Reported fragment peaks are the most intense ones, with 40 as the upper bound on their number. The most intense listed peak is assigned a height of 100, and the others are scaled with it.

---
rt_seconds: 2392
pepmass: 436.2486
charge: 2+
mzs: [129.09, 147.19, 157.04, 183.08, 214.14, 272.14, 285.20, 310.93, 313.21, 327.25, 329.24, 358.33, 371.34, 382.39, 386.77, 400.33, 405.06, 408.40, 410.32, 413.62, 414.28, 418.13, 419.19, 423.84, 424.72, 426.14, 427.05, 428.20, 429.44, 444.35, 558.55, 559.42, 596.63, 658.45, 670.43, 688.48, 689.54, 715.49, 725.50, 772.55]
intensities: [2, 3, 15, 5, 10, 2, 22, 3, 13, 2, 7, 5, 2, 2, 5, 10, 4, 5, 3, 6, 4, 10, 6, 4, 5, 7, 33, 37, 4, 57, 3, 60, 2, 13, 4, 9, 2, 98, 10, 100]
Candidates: {"VGGVDPSIK": 0.99}
Modifications: none; Precursor mass error: +1.8 ppm; Intensity explained: 85%; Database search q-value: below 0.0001; Source protein: Dihydroxy-acid dehydratase (ilvD, A6QIQ0); Position in protein: 393-401; Order not fixed by the main ion series: P6-I8
Fragment assignments: 772.55 = y8 | 715.49 = y7 | 559.42 = y5 | 444.35 = y4 | 428.20 = b5 | 427.05 = p-H2O^2+ | 285.20 = a4 | 157.04 = b2 | 658.45 = y6 | 313.21 = b4 | 400.33 = a5 | 725.50 = b8 | 214.14 = b3 | 329.24 = y3-H2O | 358.33 = y7^2+ | 386.77 = y8^2+ | 410.32 = b5-H2O | 147.19 = y1

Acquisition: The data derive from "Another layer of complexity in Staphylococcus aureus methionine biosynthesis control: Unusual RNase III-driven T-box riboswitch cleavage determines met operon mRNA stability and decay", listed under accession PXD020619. Species: Staphylococcus aureus subsp. aureus str. Newman. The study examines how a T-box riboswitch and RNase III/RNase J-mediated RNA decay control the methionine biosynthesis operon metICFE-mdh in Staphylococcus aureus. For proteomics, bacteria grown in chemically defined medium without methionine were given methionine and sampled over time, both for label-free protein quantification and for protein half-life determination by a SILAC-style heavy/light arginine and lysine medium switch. The digest was prepared with trypsin. These are CID spectra. Fragment tolerance: 0.5 m/z.